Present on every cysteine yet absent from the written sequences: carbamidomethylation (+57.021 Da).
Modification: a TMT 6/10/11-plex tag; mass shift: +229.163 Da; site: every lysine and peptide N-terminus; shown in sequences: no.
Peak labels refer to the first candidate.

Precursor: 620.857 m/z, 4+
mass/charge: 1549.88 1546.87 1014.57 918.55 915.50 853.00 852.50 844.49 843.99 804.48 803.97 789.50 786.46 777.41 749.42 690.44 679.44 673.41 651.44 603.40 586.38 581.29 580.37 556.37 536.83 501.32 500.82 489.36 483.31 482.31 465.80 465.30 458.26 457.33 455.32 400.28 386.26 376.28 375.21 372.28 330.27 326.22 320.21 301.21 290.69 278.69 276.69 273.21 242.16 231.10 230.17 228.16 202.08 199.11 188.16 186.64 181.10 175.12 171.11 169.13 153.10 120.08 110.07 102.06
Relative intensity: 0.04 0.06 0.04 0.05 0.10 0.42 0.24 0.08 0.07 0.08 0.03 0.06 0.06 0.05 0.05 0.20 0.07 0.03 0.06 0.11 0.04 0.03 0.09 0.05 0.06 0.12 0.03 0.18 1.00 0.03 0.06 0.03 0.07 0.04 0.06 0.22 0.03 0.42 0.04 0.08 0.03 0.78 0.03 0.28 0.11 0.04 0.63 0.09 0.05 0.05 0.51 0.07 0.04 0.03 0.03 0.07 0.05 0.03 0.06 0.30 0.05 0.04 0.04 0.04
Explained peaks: 376.28 y1 +K, 489.36 y2 +L, 603.40 y3 +N, 690.44 y4 +S, 789.50 y5 +V, 918.55 y6 +E, 803.97 y10(2+), 852.50 y11(2+) +P, 301.21 b1 +A, 400.28 b2 +V, 581.29 b3 +T[+79.9663], 777.41 b5 +PV, 586.38 y3-17, 673.41 y4-17, 843.99 y11-17(2+), 483.31 b3-98, 580.37 b4-98, 679.44 b5-98, 273.21 a1, 372.28 a2, 749.42 a5, 171.11 PT-28 internal, 181.10 PT-18 internal, 199.11 PT internal, 202.08 SN internal, 231.10 TE internal, 556.37 PTK internal, 786.46 PTKTE internal, 915.50 PTKTEE internal, 102.06 immonium E, 230.17 cleaved tag, 844.49 y11-17(2+) 13C, 853.00 y11(2+) 13C
Peptide call: AVT[+79.9663]PVPTKTEEVSNLK (99%)
Formula: C99[13C]12H190N22[15N]3O35P
Calculated monoisotopic mass: 2479.3907 Da
Matched intensity: 61%
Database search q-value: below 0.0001
From protein: La-related protein 1 (Larp1, Q6ZQ58)
Residues: 501-516
Species: Mus musculus
Residues whose order the peaks leave open: P4-V5, T7-E10

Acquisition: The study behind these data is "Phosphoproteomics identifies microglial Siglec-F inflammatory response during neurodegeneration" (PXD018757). Taxon: Mus musculus. Experimental condition: method: TMT labelled, phosphopeptide enrichment, LC-MS/MS. The enzyme used for digestion was trypsin. Tandem mass spectra were obtained by HCD.